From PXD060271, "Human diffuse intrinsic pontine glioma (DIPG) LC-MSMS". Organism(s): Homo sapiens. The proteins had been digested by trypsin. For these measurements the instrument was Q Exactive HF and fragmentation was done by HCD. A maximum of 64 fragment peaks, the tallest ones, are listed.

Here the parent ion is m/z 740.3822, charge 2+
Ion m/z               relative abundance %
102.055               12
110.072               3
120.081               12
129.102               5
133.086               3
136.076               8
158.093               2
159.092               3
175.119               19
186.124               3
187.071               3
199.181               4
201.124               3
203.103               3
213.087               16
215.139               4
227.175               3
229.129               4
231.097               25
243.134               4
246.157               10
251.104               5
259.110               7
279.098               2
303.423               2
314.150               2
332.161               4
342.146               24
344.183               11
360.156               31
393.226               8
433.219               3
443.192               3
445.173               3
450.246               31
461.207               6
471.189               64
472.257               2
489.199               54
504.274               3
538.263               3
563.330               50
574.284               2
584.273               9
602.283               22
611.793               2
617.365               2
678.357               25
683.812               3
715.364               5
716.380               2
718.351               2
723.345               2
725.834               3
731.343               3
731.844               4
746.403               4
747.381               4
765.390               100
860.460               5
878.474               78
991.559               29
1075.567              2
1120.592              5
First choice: (pyro)-QFTELLSDIGFAR, firm, 99%
Mods: cyclisation to pyroglutamate on the N-terminus
Chemical formula: C68H102N16O21
Precursor mass error: +6.3 ppm
Matched intensity: 89%
Bonds covered: 11 of 12
Protein match: Putative ATP-dependent RNA helicase DHX57 (DHX57, Q6P158)
Protein positions: 1165-1177
Taxon: Homo sapiens
Stretches of unproven order: Q1-F2
Matched peaks: {"175.119": "y1", "246.157": "y2", "393.226": "y3", "450.246": "y4", "563.330": "y5", "678.357": "y6", "765.390": "y7", "878.474": "y8", "991.559": "y9", "1120.592": "y10", "259.110": "b2", "360.156": "b3", "489.199": "b4", "602.283": "b5", "715.364": "b6", "158.093": "y1-17", "229.129": "y2-17", "433.219": "y4-17", "747.381": "y7-18", "860.460": "y8-18", "342.146": "b3-18", "471.189": "b4-18", "584.273": "b5-18", "332.161": "a3", "461.207": "a4", "574.284": "a5", "199.181": "int LL-28", "201.124": "int LS", "203.103": "int TE-28", "213.087": "int TE-18", "215.139": "int EL-28", "227.175": "int LL", "231.097": "int TE", "243.134": "int EL", "344.183": "int TEL", "102.055": "immonium E", "120.081": "immonium F"}